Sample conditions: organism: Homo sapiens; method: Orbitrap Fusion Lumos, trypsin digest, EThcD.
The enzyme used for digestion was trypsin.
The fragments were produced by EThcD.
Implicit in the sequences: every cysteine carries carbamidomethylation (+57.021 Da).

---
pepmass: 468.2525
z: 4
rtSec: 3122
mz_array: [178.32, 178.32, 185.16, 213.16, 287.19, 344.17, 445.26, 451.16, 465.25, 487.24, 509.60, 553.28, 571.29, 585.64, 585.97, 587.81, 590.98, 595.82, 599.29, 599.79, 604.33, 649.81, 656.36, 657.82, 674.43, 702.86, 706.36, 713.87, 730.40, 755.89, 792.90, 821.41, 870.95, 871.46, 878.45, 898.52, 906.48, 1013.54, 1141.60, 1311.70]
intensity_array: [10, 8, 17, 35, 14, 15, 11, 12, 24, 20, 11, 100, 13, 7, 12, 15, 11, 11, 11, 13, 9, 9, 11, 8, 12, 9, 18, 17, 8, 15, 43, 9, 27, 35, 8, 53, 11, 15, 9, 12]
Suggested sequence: VLMVLTSHDQLGDTGRK
Est. probability: 99%
Alternatives: -
Mods: none; Precursor mass error: +1.6 ppm; Intensity explained: 77%; Backbone bonds with an ion: 13 of 16; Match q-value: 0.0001; Residues the ladder does not order: S7-H8, L11-G12, T14-G15
Annotated peaks: 657.82 y12(2+); 509.60 y14(3+); 553.28 y15(3+); 590.98 y16(3+); 287.19 z2; 445.26 z4; 730.40 z7; 487.24 z9(2+); 599.29 z11(2+); 649.81 z12(2+); 706.36 z13(2+); 821.41 z15(2+); 585.64 z16(3+); 213.16 b2; 674.43 c6; 898.52 c8; 1013.54 c9; 1141.60 c10; 1311.70 c12; 656.36 c12(2+); 713.87 c13(2+); 792.90 c15(2+); 870.95 c16(2+); 185.16 a2; 585.97 z16(3+)+i; 599.79 z11(2+)+i; 871.46 c16(2+)+i